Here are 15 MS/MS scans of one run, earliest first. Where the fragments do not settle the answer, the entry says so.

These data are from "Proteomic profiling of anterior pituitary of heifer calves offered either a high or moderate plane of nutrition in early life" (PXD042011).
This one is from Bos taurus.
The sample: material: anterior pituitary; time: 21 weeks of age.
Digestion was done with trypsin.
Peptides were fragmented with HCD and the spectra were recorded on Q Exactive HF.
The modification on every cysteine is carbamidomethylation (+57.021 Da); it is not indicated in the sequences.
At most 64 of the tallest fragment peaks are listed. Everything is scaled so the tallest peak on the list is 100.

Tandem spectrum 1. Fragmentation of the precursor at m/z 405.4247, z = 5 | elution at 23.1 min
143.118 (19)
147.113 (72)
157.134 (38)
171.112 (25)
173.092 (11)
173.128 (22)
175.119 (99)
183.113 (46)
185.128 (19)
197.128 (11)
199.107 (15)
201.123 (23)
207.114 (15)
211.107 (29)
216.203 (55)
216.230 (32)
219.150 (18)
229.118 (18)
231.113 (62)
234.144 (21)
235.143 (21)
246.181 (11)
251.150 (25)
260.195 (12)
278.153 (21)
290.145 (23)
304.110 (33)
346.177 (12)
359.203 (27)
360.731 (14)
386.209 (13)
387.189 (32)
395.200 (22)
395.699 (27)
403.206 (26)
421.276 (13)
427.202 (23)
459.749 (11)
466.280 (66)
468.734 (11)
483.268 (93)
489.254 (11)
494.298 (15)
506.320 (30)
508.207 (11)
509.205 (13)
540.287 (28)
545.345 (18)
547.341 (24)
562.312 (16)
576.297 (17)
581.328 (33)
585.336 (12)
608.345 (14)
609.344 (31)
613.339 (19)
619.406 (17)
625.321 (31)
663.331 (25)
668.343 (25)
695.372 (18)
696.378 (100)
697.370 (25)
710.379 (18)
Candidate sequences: {"HRLVLTQEQLHQLHDR": "near certain"}
Modified residues: none | Formula: C87H143N31O25 | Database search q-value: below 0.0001 | Protein match: Dynactin subunit 1 (DCTN1, A0A3Q1LJA4)
Assignments: y1 (175.119), y2 (290.145), b6^2 (360.731), y6^2 (403.206), y3 (427.202), y7^2 (459.749), b4 (506.320), y4 (540.287), b5 (619.406), y5 (668.343)

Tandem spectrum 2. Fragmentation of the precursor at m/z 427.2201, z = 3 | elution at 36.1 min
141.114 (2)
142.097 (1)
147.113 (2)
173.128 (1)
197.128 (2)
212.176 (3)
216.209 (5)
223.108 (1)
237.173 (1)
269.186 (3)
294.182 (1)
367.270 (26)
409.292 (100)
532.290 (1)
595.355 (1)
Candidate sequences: {"LRFDQPNDFK": "very likely"}
Modified residues: none | Formula: C58H86N16O17 | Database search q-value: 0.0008 | Protein match: Basement membrane-specific heparan sulfate proteoglycan core protein (HSPG2, A0AAA9TDR0)
Assignments: y1 (147.113), y2 (294.182), b4 (532.290)

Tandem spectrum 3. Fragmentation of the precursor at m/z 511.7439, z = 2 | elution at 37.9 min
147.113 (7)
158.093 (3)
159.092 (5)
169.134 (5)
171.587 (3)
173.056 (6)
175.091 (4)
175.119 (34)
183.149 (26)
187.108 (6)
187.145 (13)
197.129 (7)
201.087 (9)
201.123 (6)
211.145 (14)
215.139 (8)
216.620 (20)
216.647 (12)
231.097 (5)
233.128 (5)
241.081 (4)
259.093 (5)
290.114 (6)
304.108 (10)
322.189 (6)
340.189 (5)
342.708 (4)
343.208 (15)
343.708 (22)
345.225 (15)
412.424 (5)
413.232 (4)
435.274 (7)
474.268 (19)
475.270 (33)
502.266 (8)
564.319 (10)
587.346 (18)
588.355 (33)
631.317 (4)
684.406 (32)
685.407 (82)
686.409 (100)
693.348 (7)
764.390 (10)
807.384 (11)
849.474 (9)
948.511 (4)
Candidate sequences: {"EEAEELFR": "very likely"}
Modified residues: none | Formula: C44H67N11O17 | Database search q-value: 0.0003 | Protein match: Calcyphosine like (CAPSL, F1MV68)
Assignments: y1-NH3 (158.093), y1 (175.119), a2 (231.097), b2-H2O (241.081), b2 (259.093), y2 (322.189), y3 (435.274), y4 (564.319), y5 (693.348), y6 (764.390)

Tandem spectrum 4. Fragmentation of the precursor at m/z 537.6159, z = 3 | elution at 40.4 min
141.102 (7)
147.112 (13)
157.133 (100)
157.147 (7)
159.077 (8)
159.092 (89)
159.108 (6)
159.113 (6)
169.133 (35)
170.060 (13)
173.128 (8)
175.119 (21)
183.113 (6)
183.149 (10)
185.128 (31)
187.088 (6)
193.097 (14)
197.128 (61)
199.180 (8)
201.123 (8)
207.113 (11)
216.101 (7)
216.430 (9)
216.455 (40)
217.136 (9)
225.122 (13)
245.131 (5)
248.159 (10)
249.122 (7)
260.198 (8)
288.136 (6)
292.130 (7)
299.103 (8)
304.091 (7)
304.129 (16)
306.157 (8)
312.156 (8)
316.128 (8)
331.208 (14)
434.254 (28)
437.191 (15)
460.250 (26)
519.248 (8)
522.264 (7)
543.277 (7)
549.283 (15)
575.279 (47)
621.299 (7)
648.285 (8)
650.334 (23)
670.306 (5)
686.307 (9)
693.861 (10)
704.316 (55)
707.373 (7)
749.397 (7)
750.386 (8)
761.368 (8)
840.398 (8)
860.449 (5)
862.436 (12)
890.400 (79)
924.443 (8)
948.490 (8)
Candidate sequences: {"(pyro)-QISTLHAQVTDMRK": "near certain"}
Modified residues: cyclisation to pyroglutamate on the N-terminus | Formula: C68H115N21O22S | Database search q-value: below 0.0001
Assignments: y1 (147.112), a2 (197.128), b2-H2O (207.113), b2 (225.122), b3 (312.156), y3 (434.254), y9^2 (543.277), y4 (549.283), y5 (650.334), y12^2 (693.861), y6 (749.397), b8 (862.436), y8 (948.490)
Likely co-fragmented peptide: ALWEDEGVR/2 at m/z 537.76, with y1 (175.119), b2 (185.128), y3 (331.208), y4 (460.250), y5 (575.279), y6 (704.316), y7 (890.400)

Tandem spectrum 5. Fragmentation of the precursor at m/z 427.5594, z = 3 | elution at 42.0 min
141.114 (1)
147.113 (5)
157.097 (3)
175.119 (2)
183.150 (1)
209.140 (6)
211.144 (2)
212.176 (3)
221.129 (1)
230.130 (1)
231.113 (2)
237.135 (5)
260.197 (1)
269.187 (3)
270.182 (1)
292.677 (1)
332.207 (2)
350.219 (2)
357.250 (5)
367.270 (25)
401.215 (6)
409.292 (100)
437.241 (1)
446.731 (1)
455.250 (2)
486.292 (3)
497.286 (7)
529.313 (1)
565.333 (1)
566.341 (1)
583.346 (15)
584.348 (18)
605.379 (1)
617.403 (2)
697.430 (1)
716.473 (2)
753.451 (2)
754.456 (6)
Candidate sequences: {"QFLSEFKPER": "very likely"}
Modified residues: none | Formula: C59H89N15O17 | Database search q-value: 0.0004 | Protein match: Rho GTPase-activating protein 36 (ARHGAP36, A7MB27)
Assignments: y1 (175.119), y3 (401.215), y7^2 (446.731), y4 (529.313)
Likely co-fragmented peptide: VGLPPLEK/2 at m/z 426.76, with y1 (147.113), b2 (157.097), b3 (270.182), y4 (486.292), y5 (583.346), y7 (753.451)

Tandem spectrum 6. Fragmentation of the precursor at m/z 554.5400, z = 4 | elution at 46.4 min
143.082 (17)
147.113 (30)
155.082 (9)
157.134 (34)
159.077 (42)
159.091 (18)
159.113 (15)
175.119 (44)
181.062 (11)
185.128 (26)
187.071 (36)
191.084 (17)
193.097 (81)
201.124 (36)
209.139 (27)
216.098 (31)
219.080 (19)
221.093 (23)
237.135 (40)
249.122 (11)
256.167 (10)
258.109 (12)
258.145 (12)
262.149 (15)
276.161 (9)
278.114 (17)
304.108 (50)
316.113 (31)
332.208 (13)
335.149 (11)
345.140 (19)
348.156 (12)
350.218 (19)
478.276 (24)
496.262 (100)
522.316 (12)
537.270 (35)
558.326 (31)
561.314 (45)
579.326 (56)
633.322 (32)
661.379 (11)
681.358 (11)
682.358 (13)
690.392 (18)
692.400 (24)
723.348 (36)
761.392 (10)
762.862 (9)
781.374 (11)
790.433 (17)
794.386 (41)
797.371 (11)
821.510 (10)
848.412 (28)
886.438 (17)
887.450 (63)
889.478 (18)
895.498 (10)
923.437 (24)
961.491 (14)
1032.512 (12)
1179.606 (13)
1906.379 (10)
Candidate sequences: {"HVIQTLSQEFALSQHPHSR": "near certain"}
Modified residues: none | Formula: C97H151N31O29 | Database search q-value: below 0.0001 | Protein match: Protein VAC14 homolog (VAC14, A2VE70)
Assignments: y1 (175.119), a2 (209.139), b2 (237.135), y2 (262.149), b3-H2O (332.208), SQE internal (345.140), EFA internal (348.156), b3 (350.218), b4 (478.276), y4 (496.262), b5-H2O (561.314), b5 (579.326), y5 (633.322), b6 (692.400), y7 (848.412), b8-H2O (889.478), y8 (961.491), y10 (1179.606)

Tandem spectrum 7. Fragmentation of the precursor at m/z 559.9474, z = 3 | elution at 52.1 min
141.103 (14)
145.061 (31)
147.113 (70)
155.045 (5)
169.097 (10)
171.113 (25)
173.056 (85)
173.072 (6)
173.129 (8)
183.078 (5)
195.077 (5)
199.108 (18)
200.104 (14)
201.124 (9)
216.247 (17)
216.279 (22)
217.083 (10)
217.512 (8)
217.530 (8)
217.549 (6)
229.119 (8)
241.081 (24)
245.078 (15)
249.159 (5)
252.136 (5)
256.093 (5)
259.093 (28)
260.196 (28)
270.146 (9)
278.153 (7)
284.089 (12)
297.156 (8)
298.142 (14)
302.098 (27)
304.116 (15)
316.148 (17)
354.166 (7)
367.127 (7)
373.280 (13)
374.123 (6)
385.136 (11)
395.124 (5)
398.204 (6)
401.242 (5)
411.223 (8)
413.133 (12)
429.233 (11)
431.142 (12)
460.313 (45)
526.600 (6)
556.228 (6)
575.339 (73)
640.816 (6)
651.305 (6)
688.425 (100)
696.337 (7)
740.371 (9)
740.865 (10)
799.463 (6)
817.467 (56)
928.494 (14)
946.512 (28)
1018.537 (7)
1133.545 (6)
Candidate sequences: {"TPAQFDAEELRAAMK": "near certain"}
Modified residues: none | Formula: C72H116N20O24S | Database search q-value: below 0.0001
Assignments: y1 (147.113), a2 (171.113), b2 (199.108), b3-H2O (252.136), b3 (270.146), y2 (278.153), b4 (398.204), y11^2 (640.816), y12-NH3^2 (696.337), y13^2 (740.371), y9 (1018.537)
Likely co-fragmented peptide: GDEELDSLIK/2 at m/z 559.78, with b2 (173.056), y2 (260.196), b3 (302.098), y3 (373.280), b4 (431.142), y4 (460.313), y5 (575.339), y6 (688.425), y7 (817.467), y8 (946.512)

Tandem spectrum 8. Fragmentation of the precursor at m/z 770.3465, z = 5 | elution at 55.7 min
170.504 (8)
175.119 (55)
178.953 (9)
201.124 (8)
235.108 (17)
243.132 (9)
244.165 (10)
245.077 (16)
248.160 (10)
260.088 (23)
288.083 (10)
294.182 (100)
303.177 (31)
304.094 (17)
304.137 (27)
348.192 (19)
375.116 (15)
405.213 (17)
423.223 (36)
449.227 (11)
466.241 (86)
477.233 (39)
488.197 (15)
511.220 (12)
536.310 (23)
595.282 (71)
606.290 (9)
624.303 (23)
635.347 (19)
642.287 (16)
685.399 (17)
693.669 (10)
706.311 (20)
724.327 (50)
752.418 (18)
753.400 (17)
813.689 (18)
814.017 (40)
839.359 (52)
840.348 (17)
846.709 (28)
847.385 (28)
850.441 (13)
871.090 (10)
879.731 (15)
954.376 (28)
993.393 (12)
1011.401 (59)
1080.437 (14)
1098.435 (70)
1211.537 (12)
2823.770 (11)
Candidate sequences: {"GDRSPEPGQTWTHEVFSSHSSEVVLSGDDEEYQR": "very likely"}
Modified residues: none | Formula: C163H239N47O62 | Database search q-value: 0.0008 | Protein match: AHNAK nucleoprotein (AHNAK, A0A3Q1NE82)
Assignments: y1 (175.119), LS internal (201.124), FS internal (235.108), DE internal (245.077), SGD internal (260.088), GDD internal (288.083), y2 (303.177), SGDD internal (375.116), y3 (466.241), y4 (595.282), b6 (642.287), y5-H2O (706.311), y5 (724.327), b22^3 (813.689), b22^3+i (814.017), y6 (839.359), b23^3 (846.709), b24^3 (879.731), y7 (954.376), y8-H2O (993.393), y8 (1011.401), y9-H2O (1080.437), y9 (1098.435), b11 (1211.537)

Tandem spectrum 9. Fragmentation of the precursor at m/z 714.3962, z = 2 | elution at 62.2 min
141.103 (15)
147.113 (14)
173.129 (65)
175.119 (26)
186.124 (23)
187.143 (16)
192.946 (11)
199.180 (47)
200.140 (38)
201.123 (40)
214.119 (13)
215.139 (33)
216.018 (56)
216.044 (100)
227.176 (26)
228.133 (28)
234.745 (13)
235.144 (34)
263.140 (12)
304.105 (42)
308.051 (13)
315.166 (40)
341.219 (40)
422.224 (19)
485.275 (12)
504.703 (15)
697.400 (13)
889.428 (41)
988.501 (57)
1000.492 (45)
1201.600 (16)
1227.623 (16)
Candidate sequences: {"LLNVVESELQAGR": "very likely"}
Modified residues: none | Formula: C61H106N18O21 | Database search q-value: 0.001 | Protein match: T-box transcription factor 19 (TBX19, A0A3Q1LPX1)
Assignments: y1 (175.119), a2 (199.180), b2 (227.176), b3 (341.219), y8 (889.428), y9 (988.501), y11 (1201.600)

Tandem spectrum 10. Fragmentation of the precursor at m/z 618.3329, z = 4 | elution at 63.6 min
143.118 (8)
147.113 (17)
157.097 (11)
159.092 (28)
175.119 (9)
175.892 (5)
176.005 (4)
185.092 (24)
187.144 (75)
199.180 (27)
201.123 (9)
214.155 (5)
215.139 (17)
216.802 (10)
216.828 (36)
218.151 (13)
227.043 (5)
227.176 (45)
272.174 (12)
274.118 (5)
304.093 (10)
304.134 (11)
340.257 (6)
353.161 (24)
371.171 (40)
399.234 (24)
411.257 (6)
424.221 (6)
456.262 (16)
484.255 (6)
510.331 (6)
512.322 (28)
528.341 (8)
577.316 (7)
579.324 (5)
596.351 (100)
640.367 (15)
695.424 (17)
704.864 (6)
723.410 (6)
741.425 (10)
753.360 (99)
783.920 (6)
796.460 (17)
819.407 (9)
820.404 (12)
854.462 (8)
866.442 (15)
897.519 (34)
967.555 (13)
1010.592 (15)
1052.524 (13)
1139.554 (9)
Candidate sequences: {"REILQTYGYEHILTLHNLEK": "very likely"}
Modified residues: none | Formula: C112H176N30O33 | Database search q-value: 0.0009 | Protein match: Vacuolar protein sorting-associated protein 33A (VPS33A, A0A3Q1MEL9)
Assignments: y1 (147.113), b3 (399.234), b4 (512.322), b5 (640.367), b6-H2O (723.410), b6 (741.425), y13^2 (783.920), y7 (854.462), y8 (967.555)

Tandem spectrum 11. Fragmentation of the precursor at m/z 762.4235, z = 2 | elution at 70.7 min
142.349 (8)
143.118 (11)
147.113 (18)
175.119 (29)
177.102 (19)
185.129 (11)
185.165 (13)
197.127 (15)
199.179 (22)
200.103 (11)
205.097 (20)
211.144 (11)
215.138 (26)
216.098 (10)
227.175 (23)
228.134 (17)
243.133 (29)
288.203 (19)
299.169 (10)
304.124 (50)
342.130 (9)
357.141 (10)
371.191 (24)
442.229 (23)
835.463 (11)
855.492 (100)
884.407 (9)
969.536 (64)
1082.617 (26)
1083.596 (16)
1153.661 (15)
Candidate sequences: {"LEQALNPEVLELR": "near certain"}
Modified residues: none | Formula: C67H114N18O22 | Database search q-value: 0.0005 | Protein match: BolA-like protein 1 (BOLA1, Q3T138)
Assignments: y1 (175.119), AL internal (185.129), QA internal (200.103), a2 (215.138), LN internal (228.134), b2 (243.133), y2 (288.203), ALN internal (299.169), b3 (371.191), b4 (442.229), y7 (855.492), y8 (969.536), y9 (1082.617), y10 (1153.661)

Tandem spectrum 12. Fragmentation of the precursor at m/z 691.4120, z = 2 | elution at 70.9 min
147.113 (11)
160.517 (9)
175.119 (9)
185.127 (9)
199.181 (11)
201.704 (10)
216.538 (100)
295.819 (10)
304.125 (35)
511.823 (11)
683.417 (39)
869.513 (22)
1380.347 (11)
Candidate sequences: {"ALSQLSVPLGQLR": "very likely"}
Modified residues: none | Formula: C61H108N18O18 | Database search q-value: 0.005 | Protein match: Conserved oligomeric Golgi complex subunit 2 (COG2, F1MQ89)
Assignments: y1 (175.119), b2 (185.127), y6 (683.417), y8 (869.513)

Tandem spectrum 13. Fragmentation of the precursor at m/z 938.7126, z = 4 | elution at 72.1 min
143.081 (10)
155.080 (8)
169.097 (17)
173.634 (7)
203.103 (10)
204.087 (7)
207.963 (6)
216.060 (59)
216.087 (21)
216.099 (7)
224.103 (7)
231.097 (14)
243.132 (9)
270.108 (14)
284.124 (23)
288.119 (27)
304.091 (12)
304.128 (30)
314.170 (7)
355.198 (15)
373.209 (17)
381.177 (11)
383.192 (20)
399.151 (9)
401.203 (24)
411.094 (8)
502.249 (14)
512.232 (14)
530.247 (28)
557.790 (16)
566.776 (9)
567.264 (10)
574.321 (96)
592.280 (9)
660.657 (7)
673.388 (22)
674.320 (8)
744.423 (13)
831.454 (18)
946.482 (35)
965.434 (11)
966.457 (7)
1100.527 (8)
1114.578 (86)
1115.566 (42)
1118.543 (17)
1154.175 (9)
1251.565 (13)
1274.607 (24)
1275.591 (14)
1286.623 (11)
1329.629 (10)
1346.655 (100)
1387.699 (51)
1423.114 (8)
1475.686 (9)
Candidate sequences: {"AAPPRFPTGTYDLPGPEGPGPFEASQPADSAVPATASK": "toss-up"}
Assignments: b2 (143.081), EAS-H2O internal (270.108), GPE internal (284.124), EAS internal (288.119), SAVP internal (355.198), PGPE internal (381.177), DLPG internal (383.192), y12^2 (557.790), y6 (574.321), y7 (673.388), y8 (744.423), y9 (831.454), y10 (946.482), y12 (1114.578), b12 (1274.607), b13 (1387.699)

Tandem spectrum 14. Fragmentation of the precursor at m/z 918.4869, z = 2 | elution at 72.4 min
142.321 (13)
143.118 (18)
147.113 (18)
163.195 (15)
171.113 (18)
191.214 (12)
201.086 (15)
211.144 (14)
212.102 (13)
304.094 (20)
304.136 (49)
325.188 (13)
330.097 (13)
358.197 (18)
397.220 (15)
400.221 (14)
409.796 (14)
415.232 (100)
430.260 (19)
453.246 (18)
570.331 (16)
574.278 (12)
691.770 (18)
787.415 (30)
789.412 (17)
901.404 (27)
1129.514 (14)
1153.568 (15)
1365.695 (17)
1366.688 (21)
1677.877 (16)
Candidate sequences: {"GLQTAVLSNNFYLPNGK": "very likely"}
Modified residues: none | Formula: C83H130N22O25 | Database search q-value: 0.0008 | Protein match: Acyl-CoA dehydrogenase family member 10 (LOC511425, A0AAA9TJ26)
Assignments: a2 (143.118), y1 (147.113), b2 (171.113), LPN internal (325.188), y4-H2O (397.220), b4 (400.221), y4 (415.232), b5-H2O (453.246), b6 (570.331), y10 (1153.568)

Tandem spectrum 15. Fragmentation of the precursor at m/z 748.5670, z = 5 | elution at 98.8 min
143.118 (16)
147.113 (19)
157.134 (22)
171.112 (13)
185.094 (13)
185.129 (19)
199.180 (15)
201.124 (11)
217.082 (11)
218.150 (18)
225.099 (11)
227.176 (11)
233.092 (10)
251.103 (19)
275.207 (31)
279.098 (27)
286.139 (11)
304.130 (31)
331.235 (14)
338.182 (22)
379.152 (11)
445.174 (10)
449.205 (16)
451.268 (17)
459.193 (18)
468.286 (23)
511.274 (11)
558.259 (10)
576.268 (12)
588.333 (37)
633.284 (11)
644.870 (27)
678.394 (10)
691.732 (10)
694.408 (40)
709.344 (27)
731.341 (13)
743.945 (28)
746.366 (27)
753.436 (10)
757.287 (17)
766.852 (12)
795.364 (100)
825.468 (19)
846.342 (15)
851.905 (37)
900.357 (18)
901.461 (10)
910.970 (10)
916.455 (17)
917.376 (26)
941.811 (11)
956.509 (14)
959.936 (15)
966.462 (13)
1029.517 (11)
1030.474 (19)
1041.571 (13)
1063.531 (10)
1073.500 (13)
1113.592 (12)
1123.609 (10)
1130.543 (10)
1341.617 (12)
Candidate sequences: {"LACNDNSAALLISHIVQSEIGDFDEASDREHLAK": "very likely"}
Modified residues: only the fixed ones | Formula: C158H252N46O57S | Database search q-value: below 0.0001 | Protein match: FERM, ARHGEF and pleckstrin domain-containing protein 1 (FARP1, A0ABI0P3S2)
Assignments: IG-CO internal (143.118), y1 (147.113), a2 (157.134), IG internal (171.112), b2 (185.129), LL-CO internal (199.180), y2-NH3 (201.124), SE internal (217.082), y2 (218.150), SH internal (225.099), LL internal (227.176), IGD internal (286.139), y3 (331.235), ISH internal (338.182), y4-NH3 (451.268), y12^2 (709.344), y6 (753.436), b7-H2O (757.287), y13^2 (766.852), y14^2 (795.364), b8 (846.342), y15^2 (851.905), b9-NH3 (900.357), b17^2 (910.970), b9 (917.376), y17^2 (959.936), y19^2 (1073.500)